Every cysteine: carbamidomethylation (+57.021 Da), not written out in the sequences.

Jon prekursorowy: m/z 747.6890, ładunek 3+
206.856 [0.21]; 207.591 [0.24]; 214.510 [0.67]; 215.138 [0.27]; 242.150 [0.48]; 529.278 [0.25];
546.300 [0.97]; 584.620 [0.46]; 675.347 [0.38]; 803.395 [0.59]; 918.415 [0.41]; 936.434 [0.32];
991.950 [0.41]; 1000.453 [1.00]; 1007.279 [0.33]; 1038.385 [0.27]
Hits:
1. LQQQQRPEDAEDGAEGGGK(lac)R [about even, 40%]
Observed mass: 2240.045 Da
Peak annotations: 242.150: b2; 529.278: y5-NH3; 546.300: y5; 675.347: y6; 803.395: y8; 918.415: y9; 936.434: y17^2; 991.950: y18-NH3^2; 1000.453: y18^2

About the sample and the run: Taxon: Homo sapiens. HepG2 cell lysates were digested in solution with trypsin. Peptides were enriched with pan anti-Kla or pan anti-Kac antibody beads in NETN buffer, eluted with 0.1% TFA, and analysed label-free on a Q Exactive HF. Protease used: trypsin. These are HCD spectra acquired on Q Exactive HF.